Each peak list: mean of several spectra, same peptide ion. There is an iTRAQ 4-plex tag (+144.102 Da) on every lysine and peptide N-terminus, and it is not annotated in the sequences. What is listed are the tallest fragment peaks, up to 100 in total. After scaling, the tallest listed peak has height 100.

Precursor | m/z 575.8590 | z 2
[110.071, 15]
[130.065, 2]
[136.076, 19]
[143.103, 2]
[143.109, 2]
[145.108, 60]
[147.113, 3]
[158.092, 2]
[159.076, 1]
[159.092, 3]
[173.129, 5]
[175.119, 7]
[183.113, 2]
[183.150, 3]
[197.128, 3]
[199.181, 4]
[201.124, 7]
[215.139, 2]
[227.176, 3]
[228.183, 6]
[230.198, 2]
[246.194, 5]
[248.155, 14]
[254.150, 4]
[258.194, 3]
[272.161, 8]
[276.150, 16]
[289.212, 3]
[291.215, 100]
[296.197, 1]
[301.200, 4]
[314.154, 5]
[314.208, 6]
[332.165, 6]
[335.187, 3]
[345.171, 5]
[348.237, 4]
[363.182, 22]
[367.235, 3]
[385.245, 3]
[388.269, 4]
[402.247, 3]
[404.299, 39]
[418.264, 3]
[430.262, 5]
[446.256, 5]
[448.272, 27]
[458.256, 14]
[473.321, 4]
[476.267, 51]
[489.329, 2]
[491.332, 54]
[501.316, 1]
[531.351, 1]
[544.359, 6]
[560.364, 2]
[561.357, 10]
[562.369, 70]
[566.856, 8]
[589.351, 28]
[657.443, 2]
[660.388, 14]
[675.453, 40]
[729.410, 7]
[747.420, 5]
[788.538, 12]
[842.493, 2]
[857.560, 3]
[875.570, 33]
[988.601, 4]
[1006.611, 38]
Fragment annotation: 291.215 (y1), 562.369 (y4), 145.108 (intact tag), 491.332 (y3), 476.267 (b3), 675.453 (y5), 404.299 (y2), 875.570 (y7), 589.351 (b4), 448.272 (a3), 363.182 (b2), 276.150 (b1), 458.256 (b3-H2O), 248.155 (a1), 660.388 (b5), 788.538 (y6), 561.357 (a4), 272.161 (LAS internal), 566.856 (precursor-H2O++), 201.124 (SL internal), 729.410 (b6-H2O), 544.359 (y4-H2O), 314.208 (SLL internal), 747.420 (b6), 345.171 (b2-H2O), 173.129 (SL-CO internal), 473.321 (y3-H2O), 199.181 (LL-CO internal), 254.150 (LAS-H2O internal), 385.245 (SLLA internal), 335.187 (a2), 857.560 (y7-H2O), 227.176 (LL internal), 842.493 (b7-H2O), 657.443 (y5-H2O), 183.113 (SL-H2O internal), 296.197 (SLL-H2O internal), 159.076 (AS internal)
First choice: MSLLASLK (99%)
Mods: only the fixed ones | Calculated mass: 1149.7035 Da | Protein: Surface protein P113 (P113, Q8ILP3) | Residues: 417-424 | Taxon: Plasmodium falciparum | Order not fixed by the main ion series: none

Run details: The specimen is from Plasmodium falciparum. How were the ions fragmented? By HCD.